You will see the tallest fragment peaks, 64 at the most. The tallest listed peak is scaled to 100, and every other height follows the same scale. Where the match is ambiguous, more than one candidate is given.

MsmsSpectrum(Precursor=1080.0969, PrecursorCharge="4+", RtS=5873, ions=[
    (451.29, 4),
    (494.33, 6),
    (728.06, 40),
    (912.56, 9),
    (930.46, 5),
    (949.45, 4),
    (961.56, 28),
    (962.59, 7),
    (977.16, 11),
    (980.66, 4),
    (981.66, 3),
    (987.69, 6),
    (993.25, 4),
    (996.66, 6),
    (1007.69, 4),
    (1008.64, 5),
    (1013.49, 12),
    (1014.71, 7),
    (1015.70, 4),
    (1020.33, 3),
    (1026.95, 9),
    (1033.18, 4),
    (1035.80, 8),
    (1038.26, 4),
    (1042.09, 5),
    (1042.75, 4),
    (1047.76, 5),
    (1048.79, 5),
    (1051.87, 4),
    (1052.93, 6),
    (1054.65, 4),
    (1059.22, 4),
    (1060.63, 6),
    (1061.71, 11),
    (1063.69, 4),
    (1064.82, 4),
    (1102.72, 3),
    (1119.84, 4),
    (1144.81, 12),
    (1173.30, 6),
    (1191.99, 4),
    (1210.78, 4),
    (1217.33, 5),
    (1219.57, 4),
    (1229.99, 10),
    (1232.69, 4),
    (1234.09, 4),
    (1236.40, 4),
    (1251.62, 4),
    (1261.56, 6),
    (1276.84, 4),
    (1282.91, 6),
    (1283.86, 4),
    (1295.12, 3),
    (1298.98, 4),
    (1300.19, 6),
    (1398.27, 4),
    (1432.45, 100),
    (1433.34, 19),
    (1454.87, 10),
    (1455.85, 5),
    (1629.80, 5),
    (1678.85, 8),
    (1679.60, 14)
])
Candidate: [TMTpro]-TIQFVDWC[Carbamidomethyl]PTGFK[TMTpro]VGINYQPPTVVPGGDLAK[TMTpro] (fairly confident, 90%)
Elemental formula: C182[13C]21H313N41[15N]6O53S | Monoisotopic mass: 4316.3489 Da | Error: +2.2 ppm | Matched intensity: 47% | Cleavages seen: 8 of 30 | Measured neutral mass: 4316.358 Da | Order not shown by the fragments: T1-D6, W7-V14, N17-Q19, P20-V23, P25-A30
Fragment annotation: b19++ (1432.45), y12++ (728.06), y7 (961.56), b14++ (1144.81), y12 (1454.87), b16++ (1229.99), b24++ (1678.85), y7 isotope (962.59), y8 (1060.63), b15++ (1173.30), y12 isotope (1455.85), b6 (1008.64), y15++ (930.46), y1 (451.29)

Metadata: The sample originates from Homo sapiens. Recorded for this sample: material: retina (macular punch inferior to fovea); mixed in multiplex: post-mortem interval 12 h and 18 h, 7 donors; fraction: high pH fraction 40% acetonitrile. The protein sample was treated with trypsin for digestion. For these measurements the instrument was Orbitrap Eclipse and fragmentation was done by CID. Fragment masses are of low resolution, good to about 0.5 m/z.